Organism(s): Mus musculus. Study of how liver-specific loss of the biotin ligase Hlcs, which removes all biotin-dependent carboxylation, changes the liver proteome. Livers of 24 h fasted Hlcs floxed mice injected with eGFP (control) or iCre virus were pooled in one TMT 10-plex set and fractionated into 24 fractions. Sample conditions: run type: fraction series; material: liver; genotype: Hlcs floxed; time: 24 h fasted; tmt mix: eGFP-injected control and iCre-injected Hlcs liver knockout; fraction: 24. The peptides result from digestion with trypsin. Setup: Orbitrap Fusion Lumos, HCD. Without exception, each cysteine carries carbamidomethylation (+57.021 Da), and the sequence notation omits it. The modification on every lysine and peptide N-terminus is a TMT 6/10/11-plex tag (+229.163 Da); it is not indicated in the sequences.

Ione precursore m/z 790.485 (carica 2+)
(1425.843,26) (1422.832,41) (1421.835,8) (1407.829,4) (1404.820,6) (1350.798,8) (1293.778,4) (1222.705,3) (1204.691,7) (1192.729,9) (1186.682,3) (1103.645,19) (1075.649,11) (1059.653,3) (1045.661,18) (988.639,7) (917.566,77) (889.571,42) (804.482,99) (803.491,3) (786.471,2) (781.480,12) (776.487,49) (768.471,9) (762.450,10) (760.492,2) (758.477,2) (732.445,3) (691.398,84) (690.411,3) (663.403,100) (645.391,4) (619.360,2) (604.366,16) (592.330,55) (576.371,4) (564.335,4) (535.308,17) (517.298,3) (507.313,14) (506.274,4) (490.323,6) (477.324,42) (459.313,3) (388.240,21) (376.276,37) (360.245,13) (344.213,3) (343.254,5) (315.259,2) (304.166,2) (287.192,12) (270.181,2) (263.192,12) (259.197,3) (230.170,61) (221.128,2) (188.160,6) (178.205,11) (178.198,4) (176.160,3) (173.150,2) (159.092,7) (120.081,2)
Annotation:
376.276  y1 +K
477.324  y2 +T
663.403  y3 +W
776.487  y4 +L
889.571  y5 +L
988.639  y6 +V
1045.661  y7 +G
1192.729  y8 +F
1293.778  y9 +T
287.192  b1 +G
388.240  b2 +T
535.308  b3 +F
592.330  b4 +G
691.398  b5 +V
804.482  b6 +L
917.566  b7 +L
1103.645  b8 +W
1204.691  b9 +T
459.313  y2-H2O
645.391  y3-H2O
758.477  y4-H2O
517.298  b3-H2O
786.471  b6-H2O
1186.682  b9-H2O
259.197  a1
360.245  a2
507.313  a3
564.335  a4
1075.649  a8
781.480  parent-H2O++
270.181  internal-GVL
304.166  internal-FGV
120.081  immonium F
159.092  immonium W
230.170  cleaved tag
Possible sequences:
  GTFGVLLWTK (high, 99%)
Modifications: only the fixed ones | Elemental formula: C71[13C]8H124N14[15N]2O17 | Calculated mass: 1578.9539 Da | Explained intensity: 80% | Measured neutral mass: 1578.955 Da